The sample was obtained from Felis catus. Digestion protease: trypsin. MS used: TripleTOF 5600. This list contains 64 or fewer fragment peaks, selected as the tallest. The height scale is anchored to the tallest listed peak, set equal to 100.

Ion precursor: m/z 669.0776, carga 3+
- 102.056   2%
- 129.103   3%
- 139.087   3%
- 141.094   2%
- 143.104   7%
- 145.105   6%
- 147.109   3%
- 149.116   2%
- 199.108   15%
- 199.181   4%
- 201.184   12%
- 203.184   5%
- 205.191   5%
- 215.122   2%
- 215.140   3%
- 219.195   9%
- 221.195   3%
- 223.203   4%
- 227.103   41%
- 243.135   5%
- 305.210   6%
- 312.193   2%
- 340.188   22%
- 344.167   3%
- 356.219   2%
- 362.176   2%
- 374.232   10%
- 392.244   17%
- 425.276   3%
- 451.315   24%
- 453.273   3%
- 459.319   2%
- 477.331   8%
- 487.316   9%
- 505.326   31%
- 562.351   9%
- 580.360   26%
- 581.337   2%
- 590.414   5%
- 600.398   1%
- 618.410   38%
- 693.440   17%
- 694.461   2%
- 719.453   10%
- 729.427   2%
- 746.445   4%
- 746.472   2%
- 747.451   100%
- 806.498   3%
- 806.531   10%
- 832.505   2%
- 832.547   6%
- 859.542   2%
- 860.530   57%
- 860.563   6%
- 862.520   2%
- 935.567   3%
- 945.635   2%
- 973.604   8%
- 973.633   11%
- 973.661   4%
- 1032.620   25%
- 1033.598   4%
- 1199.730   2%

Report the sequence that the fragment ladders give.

With m/z 669.0776 and charge 3+, the precursor has a neutral mass of 2004.211 Da.

y series, reading in from the C-terminus, initial value water plus a proton (19.018):
y1 451.315: +432.297 = K(+304.21)
y2 580.360: +129.045 = E
y3 693.440: +113.080 = L/I
y4 806.531: +113.091 = L/I
y5 935.567: +129.036 = E
y6 1032.620: +97.053 = P
Going from the last y ion to the whole peptide (MH+): 972.60 = a gap that this step does not resolve

b series read N-terminus first; origin at a proton (1.007):
b1 392.244: +391.237 = S with the terminal +304.21
b2 505.326: +113.082 = L/I
b3 618.410: +113.084 = L/I
b4 747.451: +129.041 = E
b5 860.530: +113.079 = L/I

b 860.530 plus y 1032.620 differs from the neutral mass plus two protons by 113.08 = L/I

The peptide that matches is (+304.21)-SLLELIPELIEK(+304.21), with a calculated mass of 2004.233 Da. Telling L from I takes more than these masses.

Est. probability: 90%
Explained peaks:
- internal PE-CO, 199.108
- internal PE, 227.103
- tag ion, 305.210
- internal IPE, 340.188
- internal LLE, 356.219
- b1, 392.244
- y1, 451.315
- a2, 477.331
- b2-H2O, 487.316
- b2, 505.326
- y2-H2O, 562.351
- y2, 580.360
- a3, 590.414
- b3-H2O, 600.398
- b3, 618.410
- y3, 693.440
- a4, 719.453
- b4, 747.451
- y4, 806.531
- b5, 860.530
- y5, 935.567
- y6, 1032.620